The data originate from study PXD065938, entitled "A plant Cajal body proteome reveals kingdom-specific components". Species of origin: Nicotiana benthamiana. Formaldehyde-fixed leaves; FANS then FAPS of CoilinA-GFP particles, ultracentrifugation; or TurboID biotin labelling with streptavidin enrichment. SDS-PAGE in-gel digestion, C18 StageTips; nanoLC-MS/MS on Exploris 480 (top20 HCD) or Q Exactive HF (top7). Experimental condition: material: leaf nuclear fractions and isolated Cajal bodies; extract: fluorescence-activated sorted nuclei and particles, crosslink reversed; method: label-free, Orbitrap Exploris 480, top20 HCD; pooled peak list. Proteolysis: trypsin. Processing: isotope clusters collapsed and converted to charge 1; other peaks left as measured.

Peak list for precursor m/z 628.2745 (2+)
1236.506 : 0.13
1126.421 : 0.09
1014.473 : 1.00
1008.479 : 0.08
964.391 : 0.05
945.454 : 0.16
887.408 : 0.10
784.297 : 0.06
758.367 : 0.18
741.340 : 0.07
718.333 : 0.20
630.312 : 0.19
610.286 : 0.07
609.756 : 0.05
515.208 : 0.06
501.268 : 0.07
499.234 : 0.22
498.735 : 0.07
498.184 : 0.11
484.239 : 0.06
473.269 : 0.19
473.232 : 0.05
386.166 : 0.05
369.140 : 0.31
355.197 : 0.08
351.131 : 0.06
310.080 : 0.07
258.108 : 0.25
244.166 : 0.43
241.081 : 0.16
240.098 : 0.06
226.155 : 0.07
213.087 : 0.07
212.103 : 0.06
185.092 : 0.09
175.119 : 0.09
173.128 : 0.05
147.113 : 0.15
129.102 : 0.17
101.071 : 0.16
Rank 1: (pyro)-QEQEQEQEPK - confident
Molecular formula: C51H78N14O23 | Precursor mass error: -1.6 ppm | Share of listed intensity explained: 55% | Cleavages seen: 7 of 9 | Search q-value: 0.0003 | From protein: Flowering locus K homology domain isoform X1 (LOC107822433, A0A1S4CTM7) | Location: 46-55 | Measured neutral mass: 1254.534 Da | Stretches of unproven order: Q1-E2, Q7-E8
Marked peaks:
  101.071 Imm-Q
  129.102 y1-H2O+
  147.113 y1+
  213.087 a2+
  226.155 y2-H2O+
  240.098 internal EQ-H2O
  241.081 b2+
  244.166 y2+
  258.108 internal EQ
  351.131 b3-H2O+
  355.197 y3-H2O+
  369.140 b3+
  386.166 internal QEQ
  484.239 y4-NH3+
  498.184 b4+
  499.234 y8-H2O++
  501.268 y4+
  515.208 internal EQEQ
  630.312 y5+
  741.340 y6-NH3+
  758.367 y6+
  887.408 y7+